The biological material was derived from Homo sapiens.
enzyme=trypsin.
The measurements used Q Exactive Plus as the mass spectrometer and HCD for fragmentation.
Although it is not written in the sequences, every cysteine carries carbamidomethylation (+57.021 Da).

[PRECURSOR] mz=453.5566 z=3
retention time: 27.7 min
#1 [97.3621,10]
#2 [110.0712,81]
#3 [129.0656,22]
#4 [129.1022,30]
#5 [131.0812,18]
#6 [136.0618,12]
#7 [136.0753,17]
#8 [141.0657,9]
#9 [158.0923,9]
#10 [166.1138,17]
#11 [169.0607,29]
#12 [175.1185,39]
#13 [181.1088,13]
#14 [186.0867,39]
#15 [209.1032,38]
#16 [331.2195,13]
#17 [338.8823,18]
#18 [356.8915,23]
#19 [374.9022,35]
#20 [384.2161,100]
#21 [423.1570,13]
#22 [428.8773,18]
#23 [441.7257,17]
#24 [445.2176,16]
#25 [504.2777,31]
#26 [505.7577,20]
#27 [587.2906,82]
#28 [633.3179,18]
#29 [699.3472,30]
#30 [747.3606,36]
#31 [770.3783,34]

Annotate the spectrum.
| m/z | ion |
|---|---|
| 175.1185 | y1 |
| 331.2195 | y2 |
| 166.1138 | y2++ |
| 384.2161 | y6++ |
| 441.7257 | y7++ |
| 505.7577 | y8++ |
| 587.2906 | y9++ |
| 186.0867 | b2 |
| 169.0607 | b2-NH3 |
| 158.0923 | a2 |
| 181.1088 | internal HA-CO |
| 209.1032 | internal HA |
| 110.0712 | H immonium |
| 136.0753 | Y immonium |

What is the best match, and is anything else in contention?
GQYQDHAIDRR
Conf.: 99%

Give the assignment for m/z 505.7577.
The ion y8++ gives the peak at m/z 505.7577; it corresponds to the last 8 residues (QDHAIDRR), charge 2+.

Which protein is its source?
Scaffold attachment factor B2 (SAFB2, Q14151), residues 774 to 784.

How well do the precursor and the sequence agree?
By calculation the m/z is 453.5568, which means an error of -0.5 ppm.